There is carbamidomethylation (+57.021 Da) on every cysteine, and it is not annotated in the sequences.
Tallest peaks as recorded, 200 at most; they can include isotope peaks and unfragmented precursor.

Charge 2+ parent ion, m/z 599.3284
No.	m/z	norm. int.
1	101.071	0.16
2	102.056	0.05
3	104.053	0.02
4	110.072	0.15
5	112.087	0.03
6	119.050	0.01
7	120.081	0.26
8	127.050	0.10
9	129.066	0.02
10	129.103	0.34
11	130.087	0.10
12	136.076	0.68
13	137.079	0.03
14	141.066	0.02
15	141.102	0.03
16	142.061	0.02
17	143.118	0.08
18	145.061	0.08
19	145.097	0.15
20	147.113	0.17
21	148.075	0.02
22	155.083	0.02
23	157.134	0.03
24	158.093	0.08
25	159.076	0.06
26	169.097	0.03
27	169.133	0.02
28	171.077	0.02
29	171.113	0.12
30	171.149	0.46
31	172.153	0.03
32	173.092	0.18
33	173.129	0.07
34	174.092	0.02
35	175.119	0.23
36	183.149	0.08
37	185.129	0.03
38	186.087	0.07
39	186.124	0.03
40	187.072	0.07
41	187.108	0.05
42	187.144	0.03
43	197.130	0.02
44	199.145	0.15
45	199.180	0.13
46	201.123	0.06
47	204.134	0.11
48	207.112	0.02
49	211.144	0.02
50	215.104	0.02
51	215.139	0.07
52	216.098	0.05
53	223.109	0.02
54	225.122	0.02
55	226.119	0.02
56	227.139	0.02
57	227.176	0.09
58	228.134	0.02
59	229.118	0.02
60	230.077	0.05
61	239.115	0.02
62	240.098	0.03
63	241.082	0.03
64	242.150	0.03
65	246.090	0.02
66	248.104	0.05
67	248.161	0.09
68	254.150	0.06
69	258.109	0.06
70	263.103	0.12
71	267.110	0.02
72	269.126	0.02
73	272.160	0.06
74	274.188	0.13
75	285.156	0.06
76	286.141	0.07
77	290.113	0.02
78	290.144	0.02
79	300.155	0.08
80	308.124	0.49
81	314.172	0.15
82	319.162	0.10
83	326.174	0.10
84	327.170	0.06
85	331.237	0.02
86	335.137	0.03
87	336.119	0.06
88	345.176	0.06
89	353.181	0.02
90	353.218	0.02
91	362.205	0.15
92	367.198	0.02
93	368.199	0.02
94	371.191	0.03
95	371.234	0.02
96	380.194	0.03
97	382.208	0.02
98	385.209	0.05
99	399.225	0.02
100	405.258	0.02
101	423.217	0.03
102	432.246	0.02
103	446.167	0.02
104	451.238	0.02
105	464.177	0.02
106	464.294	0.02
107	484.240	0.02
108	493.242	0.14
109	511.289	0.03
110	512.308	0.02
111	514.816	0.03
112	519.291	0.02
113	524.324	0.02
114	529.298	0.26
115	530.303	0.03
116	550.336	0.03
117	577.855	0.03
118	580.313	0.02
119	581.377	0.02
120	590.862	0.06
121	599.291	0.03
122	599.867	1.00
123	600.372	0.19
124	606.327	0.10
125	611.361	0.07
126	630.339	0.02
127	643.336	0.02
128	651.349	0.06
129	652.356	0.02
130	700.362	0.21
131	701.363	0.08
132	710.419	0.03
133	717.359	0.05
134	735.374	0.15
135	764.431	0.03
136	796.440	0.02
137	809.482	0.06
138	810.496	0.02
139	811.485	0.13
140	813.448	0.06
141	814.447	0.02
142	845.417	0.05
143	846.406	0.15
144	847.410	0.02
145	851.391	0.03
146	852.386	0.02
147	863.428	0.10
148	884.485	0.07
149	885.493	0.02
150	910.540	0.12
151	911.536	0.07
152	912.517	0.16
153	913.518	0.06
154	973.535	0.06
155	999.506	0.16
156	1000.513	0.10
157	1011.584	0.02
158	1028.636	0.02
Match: not identified

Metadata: The proteins were cleaved with trypsin. Fragment spectra were generated by HCD and measured on Q Exactive HF.